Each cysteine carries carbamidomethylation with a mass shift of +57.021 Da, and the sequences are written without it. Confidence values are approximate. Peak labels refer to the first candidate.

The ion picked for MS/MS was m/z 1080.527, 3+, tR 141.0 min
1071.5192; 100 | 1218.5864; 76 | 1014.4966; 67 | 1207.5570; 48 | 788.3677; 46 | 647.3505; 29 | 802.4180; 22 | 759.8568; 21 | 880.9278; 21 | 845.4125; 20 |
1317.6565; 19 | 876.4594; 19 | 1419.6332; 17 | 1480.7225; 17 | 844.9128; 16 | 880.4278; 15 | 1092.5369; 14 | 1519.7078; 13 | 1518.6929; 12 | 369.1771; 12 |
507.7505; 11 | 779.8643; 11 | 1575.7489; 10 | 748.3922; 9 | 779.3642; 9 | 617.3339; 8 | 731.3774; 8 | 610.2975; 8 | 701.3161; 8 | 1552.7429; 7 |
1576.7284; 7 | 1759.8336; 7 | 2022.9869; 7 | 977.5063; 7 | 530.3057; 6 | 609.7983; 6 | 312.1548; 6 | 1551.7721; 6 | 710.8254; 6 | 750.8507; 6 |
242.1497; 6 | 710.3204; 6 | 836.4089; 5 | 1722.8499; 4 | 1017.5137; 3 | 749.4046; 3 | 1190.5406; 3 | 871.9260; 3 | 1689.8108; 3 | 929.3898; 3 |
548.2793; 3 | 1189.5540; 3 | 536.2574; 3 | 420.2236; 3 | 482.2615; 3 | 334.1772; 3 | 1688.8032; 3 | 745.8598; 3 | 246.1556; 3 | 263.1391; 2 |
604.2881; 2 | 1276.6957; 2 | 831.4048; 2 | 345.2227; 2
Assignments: 246.1556 (y2 +AR), 345.2227 (y3 +V), 530.3057 (y5 +GQ), 617.3339 (y6 +S), 731.3774 (y7 +N), 802.4180 (y8 +A), 1014.4966 (y10 +PD), 507.7505 (y10++), 1071.5192 (y11 +G), 536.2574 (y11++), 1218.5864 (y12 +F), 609.7983 (y12++), 1317.6565 (y13 +V), 1480.7225 (y14 +Y), 1551.7721 (y15 +A), 420.2236 (b4), 548.2793 (b5 +Q), 647.3505 (b6 +V), 748.3922 (b7 +T), 876.4594 (b8 +Q), 977.5063 (b9 +T), 1092.5369 (b10 +D), 1207.5570 (b11 +D), 1419.6332 (b13 +PD), 1518.6929 (b14 +V), 1575.7489 (b15 +G), 1688.8032 (b16 +L), 1759.8336 (b17 +A), 1189.5540 (b11-H2O), 1190.5406 (b11-NH3), 242.1497 (internal GLA), 263.1391 (internal YV), 312.1548 (internal PDV), 334.1772 (internal AYV), 369.1771 (internal PDVG), 482.2615 (internal PDVGL), 610.2975 (y12++ iso1), 1519.7078 (b14 iso1), 1689.8108 (b16 iso1)
Peptide matches:
#1 PPPQQVTQTDDPDVGLAYVFGPDANSGQVAR (0.99)
Explained intensity: 72%; Bond coverage: 23 of 30; Taxon: Homo sapiens; Neutral mass: 3238.559 Da; Residues the ladder does not order: P1-Q4, P12-D13, P22-D23, G27-Q28, A30-R31

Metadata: This sample is of Homo sapiens origin. Conditions of this sample: strain: OVCAR3; material: exosomes from cell culture; health: epithelial ovarian cancer; method: Q Exactive LC-MS/MS. Dissociation method: HCD.